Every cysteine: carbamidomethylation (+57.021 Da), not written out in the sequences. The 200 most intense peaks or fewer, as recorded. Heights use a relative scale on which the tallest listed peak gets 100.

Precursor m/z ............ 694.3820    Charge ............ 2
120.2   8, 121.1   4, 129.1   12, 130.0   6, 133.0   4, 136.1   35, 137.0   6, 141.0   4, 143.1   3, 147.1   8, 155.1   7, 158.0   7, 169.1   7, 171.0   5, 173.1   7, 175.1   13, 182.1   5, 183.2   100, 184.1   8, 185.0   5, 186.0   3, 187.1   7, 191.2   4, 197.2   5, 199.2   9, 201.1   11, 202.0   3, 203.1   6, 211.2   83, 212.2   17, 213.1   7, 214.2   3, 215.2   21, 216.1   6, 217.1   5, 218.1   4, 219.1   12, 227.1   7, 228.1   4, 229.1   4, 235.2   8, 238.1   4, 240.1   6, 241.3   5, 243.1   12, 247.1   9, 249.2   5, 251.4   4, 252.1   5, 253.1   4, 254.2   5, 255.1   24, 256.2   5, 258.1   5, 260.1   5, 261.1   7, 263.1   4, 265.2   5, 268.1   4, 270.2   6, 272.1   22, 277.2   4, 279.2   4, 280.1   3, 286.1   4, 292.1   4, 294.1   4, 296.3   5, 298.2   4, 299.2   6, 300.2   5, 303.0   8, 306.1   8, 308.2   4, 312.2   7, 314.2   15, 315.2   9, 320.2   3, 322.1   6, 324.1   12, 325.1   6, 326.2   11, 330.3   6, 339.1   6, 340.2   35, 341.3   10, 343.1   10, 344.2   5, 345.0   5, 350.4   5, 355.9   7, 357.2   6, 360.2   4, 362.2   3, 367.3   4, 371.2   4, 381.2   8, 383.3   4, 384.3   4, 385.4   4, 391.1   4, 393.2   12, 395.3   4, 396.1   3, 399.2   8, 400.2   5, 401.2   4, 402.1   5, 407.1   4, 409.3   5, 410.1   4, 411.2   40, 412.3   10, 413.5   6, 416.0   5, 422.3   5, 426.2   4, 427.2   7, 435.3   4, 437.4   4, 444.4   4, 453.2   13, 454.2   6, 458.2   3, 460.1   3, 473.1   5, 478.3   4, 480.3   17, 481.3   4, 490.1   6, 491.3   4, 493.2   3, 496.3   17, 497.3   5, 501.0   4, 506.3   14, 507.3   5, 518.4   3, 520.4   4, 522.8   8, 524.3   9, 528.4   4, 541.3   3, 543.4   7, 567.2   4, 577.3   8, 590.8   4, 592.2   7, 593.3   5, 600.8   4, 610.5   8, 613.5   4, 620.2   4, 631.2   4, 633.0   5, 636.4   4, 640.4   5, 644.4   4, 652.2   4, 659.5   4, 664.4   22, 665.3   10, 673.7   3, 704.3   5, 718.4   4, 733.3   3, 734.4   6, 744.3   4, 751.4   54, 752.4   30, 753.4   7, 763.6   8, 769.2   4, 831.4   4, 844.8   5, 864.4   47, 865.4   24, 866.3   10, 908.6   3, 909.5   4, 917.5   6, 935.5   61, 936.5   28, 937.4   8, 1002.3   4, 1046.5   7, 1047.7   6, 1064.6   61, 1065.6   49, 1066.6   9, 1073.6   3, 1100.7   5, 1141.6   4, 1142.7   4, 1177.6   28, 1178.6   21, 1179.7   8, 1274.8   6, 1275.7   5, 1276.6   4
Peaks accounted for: y1+ 175.1, y2+ 272.1, y3+ 343.1, y5+ 577.3, y6+ 664.4, y7+ 751.4, y8+ 864.4, y9+ 935.5, y10+ 1064.6, y11+ 1177.6, y12+ 1274.8, b2+ 211.2, b4+ 453.2, b5+ 524.3, y2-NH3+ 255.1, y3-NH3+ 326.2, y10-H2O+ 1046.5, b4-H2O+ 435.3, a2+ 183.2, a5+ 496.3, y4+ or b5-H2O+ 506.3, imm. Y 136.1, y6+ 13C 665.3, y7+ 13C 752.4, y8+ 13C 865.4, y9+ 13C 936.5, y10+ 13C 1065.6, y11+ 13C 1178.6, y12+ 13C 1275.7
Putative IDs: {"LPLEALSSAYAPR": "99%"}
Modified residues: none; Formula: C63H102N16O19; Calculated monoisotopic mass: 1386.7507 Da; Precursor mass error: -0.9 ppm; Cleavages seen: 11 of 12; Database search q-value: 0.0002; Precursor neutral mass: 1386.749 Da

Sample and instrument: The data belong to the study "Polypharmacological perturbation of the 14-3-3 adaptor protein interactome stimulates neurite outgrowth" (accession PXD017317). Species sampled: Rattus norvegicus. Sample details: material: cortical neuron lysate; time: 7 days in vitro; extract: GST-14-3-3 epsilon pull-down. The digestion used trypsin. Mass spectrometer used: Orbitrap Fusion. Low-resolution MS/MS; allow 0.5 m/z on fragment masses.